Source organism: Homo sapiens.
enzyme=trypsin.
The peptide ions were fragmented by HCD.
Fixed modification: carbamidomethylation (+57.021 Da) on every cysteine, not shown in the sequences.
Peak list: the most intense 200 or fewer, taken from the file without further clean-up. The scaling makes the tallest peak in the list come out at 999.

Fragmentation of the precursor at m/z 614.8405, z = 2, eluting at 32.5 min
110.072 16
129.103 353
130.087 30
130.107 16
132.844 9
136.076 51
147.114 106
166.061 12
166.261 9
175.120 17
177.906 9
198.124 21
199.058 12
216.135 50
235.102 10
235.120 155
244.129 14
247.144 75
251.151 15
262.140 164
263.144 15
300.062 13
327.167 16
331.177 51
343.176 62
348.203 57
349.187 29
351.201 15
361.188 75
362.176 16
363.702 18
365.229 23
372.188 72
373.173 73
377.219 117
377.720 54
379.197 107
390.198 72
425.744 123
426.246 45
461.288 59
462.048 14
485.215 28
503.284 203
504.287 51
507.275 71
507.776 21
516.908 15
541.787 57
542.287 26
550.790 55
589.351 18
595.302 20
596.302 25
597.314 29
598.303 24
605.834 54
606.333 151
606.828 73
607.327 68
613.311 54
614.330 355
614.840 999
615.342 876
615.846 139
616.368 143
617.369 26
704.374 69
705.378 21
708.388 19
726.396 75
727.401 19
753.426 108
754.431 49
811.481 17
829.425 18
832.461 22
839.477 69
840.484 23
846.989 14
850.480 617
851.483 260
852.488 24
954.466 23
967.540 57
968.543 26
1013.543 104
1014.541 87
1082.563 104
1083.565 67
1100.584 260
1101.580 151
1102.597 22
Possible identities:
- KSYPHIIQDK (99%)
Matched intensity: 85% | From protein: Interleukin-18 receptor accessory protein (IL18RAP, O95256) | Species: Homo sapiens | Observed mass: 1227.666 Da | Order not fixed by the main ion series: H5-I6
Peak labels:
mz,ion
110.07,imm(H)
129.10,y1-H2O
130.09,y1-NH3
130.11,y1-H2O iso1
136.08,imm(Y)
147.11,y1
198.12,b2-H2O
216.14,b2
235.12,internal-PH
244.13,y2-H2O
251.15,internal-HI
262.14,y2
263.14,y2 iso1
348.20,internal-PHI
351.20,a3
361.19,b3-H2O
362.18,b3-NH3
363.70,b6(2+)
372.19,y3-H2O
373.17,y3-NH3
377.22,y6(2+)
377.72,y6(2+) iso1
379.20,b3
390.20,y3
425.74,y7(2+)
426.25,y7(2+) iso1
461.29,internal-PHII
485.22,internal-SYPH
503.28,y4
504.29,y4 iso1
507.28,y8(2+)
507.78,y8(2+) iso1
541.79,b9(2+)
542.29,b9(2+) iso1
550.79,y9(2+)
589.35,internal-PHIIQ
595.30,b5-H2O
605.83,precursor-H2O(2+)
606.33,precursor-NH3(2+)
614.84,precursor(2+)
615.34,precursor(2+) iso1
615.85,precursor(2+) iso2
704.37,internal-PHIIQD
705.38,internal-PHIIQD iso1
708.39,b6-H2O
726.40,b6
727.40,b6 iso1
753.43,y6
754.43,y6 iso1
811.48,a7
832.46,y7-H2O
839.48,b7
840.48,b7 iso1
850.48,y7
851.48,y7 iso1
852.49,y7 iso2
967.54,b8
968.54,b8 iso1
1013.54,y8
1014.54,y8 iso1
1082.56,b9
1083.57,b9 iso1
1100.58,y9
1101.58,y9 iso1